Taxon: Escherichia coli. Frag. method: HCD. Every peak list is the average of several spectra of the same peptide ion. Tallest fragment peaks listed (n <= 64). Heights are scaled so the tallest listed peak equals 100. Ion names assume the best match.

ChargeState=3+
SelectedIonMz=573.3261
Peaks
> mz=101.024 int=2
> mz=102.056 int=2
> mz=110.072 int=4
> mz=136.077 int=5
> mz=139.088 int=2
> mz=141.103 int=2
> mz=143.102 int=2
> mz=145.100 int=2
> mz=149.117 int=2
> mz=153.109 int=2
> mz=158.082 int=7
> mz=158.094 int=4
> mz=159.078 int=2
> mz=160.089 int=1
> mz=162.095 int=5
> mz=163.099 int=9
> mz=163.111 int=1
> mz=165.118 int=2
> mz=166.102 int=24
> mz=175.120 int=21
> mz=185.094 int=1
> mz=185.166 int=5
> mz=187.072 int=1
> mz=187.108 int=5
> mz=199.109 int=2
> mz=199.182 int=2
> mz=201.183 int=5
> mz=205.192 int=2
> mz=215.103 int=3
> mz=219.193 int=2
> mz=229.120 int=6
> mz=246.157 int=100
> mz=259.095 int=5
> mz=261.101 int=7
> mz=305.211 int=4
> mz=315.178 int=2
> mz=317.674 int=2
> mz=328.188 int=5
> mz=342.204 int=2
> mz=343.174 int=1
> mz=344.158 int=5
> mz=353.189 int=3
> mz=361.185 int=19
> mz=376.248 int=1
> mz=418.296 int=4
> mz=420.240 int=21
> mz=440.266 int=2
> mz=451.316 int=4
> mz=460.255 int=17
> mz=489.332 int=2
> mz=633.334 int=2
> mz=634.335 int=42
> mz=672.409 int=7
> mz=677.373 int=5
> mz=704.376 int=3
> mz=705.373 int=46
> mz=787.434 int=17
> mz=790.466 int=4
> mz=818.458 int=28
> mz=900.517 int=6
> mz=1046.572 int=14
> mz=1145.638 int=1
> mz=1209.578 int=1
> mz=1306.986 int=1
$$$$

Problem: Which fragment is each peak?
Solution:
  158.09 y1-NH3
  159.08 DA-CO internal
  175.12 y1
  187.07 DA internal
  187.11 VD-CO internal
  215.10 VD internal
  229.12 ID internal
  246.16 y2
  305.21 whole tag
  328.19 IDV internal
  342.20 LID internal
  343.17 y3-H2O
  344.16 y3-NH3
  361.19 y3
  420.24 b1
  460.26 y4
  634.34 b3
  672.41 y6
  677.37 a4
  705.37 b4
  787.43 y7
  790.47 a5
  818.46 b5
  900.52 y8
  1046.57 b7
  1145.64 b8

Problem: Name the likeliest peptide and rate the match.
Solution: [iTRAQ8plex]-DVDALIDVLVN[Deamidated]AR, confident

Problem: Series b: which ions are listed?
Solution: b1, b3, b4, b5, b7 and b8.